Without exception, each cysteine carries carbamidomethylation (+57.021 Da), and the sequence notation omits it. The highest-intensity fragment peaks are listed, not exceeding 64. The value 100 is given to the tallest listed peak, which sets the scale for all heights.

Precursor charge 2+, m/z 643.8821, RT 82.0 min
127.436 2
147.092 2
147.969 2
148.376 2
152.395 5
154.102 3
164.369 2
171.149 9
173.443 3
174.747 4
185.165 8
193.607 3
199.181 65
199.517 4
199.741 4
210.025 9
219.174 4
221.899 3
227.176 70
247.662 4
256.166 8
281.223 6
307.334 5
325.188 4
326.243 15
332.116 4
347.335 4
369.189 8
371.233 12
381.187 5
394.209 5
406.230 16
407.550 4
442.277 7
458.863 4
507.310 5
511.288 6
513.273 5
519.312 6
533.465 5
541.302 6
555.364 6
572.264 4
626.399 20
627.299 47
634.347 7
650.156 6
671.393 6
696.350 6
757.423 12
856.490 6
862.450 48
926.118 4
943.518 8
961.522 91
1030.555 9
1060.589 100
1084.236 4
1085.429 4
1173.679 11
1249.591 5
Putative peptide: ILVVDDILTTGK
Confidence in the match: 0.99
Modifications: none; Elemental formula: C58H103N13O19; Precursor error: +0.3 ppm; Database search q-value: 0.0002
Peak identities:
m/z 1060.589: y10
m/z 961.522: y9
m/z 227.176: b2
m/z 199.181: a2
m/z 862.450: y8
m/z 406.230: y4
m/z 326.243: b3
m/z 1173.679: y11
m/z 943.518: y9-H2O
m/z 519.312: y5

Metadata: The sample was taken from Dehalococcoides mccartyi CBDB1. The sample: strain: CBDB1; material: cells; medium: carbonate-buffered synthetic medium with acetate, hydrogen and 1,2,3-trichlorobenzene. Cleaved with trypsin.